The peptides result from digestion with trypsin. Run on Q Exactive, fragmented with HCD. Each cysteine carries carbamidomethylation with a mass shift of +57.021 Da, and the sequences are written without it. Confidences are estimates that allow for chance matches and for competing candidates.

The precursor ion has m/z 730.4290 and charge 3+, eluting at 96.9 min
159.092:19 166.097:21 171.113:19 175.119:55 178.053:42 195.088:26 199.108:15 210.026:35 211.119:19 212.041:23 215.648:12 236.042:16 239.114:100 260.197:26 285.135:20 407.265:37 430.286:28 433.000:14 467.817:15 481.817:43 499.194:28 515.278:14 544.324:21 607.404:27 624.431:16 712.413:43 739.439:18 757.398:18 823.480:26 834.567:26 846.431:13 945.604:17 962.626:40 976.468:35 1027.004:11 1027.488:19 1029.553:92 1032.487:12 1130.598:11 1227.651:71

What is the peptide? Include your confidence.
  RRVIVPIQPTPGYPAHFIK: 99%

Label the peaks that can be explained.
171.113 (int. PT-CO), 199.108 (int. PT), 260.197 (y2), 285.135 (int. HF), 407.265 (y3), 481.817 (b8^2+), 515.278 (y9^2+), 544.324 (y4), 607.404 (b5-NH3), 624.431 (b5), 712.413 (y6), 739.439 (b13^2+), 823.480 (b15^2+), 834.567 (b7), 945.604 (b8-NH3), 962.626 (b8), 1029.553 (y9), 1130.598 (y10), 1227.651 (y11)

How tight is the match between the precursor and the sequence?
Theoretical m/z = 730.4284, thus error = +0.8 ppm.

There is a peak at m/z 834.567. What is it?
What appears at m/z 834.567 is b7, namely the first 7 residues (RRVIVPI), charge 1+.

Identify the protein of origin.
Uncharacterized protein (LtaPh_0302100, A0A640K950, Leishmania tarentolae), residues 196 to 214.

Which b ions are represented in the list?
b5, b7, b8, b13 and b15.